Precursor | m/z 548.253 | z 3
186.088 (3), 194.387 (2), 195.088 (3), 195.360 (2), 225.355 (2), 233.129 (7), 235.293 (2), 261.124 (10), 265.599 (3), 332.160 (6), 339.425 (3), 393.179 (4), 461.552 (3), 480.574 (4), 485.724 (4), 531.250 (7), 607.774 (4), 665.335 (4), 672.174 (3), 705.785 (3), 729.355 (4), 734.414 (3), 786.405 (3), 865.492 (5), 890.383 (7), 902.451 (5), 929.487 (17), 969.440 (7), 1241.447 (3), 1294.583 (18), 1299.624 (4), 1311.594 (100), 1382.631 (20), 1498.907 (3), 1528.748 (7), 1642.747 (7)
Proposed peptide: YPAPGTSPSHNEGNSK
Reliability: 0.90
Modifications: none
Monoisotopic mass: 1641.7383 Da
Share of listed intensity explained: 57%
Cleavages seen: 5 of 15
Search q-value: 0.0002
Precursor neutral mass: 1641.737 Da
Order not shown by the fragments: Y1-P2, G5-S7, P8-S9, H10-K16
Explained peaks:
186.088 3 n/a
194.387 2 n/a
195.088 3 n/a
195.360 2 n/a
225.355 2 n/a
233.129 7 a(2)
235.293 2 n/a
261.124 10 b(2)
265.599 3 n/a
332.160 6 b(3)
339.425 3 n/a
393.179 4 y(7)²⁺
461.552 3 y(14)³⁺
480.574 4 n/a
485.724 4 n/a
531.250 7 n/a
607.774 4 y(12)²⁺
665.335 4 n/a
672.174 3 n/a
705.785 3 n/a
729.355 4 n/a
734.414 3 n/a
786.405 3 n/a
865.492 5 n/a
890.383 7 n/a
902.451 5 n/a
929.487 17 n/a
969.440 7 y(9)
1241.447 3 n/a
1294.583 18 n/a
1299.624 4 n/a
1311.594 100 y(13)
1382.631 20 y(14)
1498.907 3 n/a
1528.748 7 n/a
1642.747 7 precursor

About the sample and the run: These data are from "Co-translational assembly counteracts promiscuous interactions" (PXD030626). Organism of origin: Saccharomyces cerevisiae. Sample conditions: material: affinity pull-down eluate. The protease here was trypsin. The mass spectrometer was Orbitrap Fusion Lumos. Note that fragments of known charge are reported as if singly charged.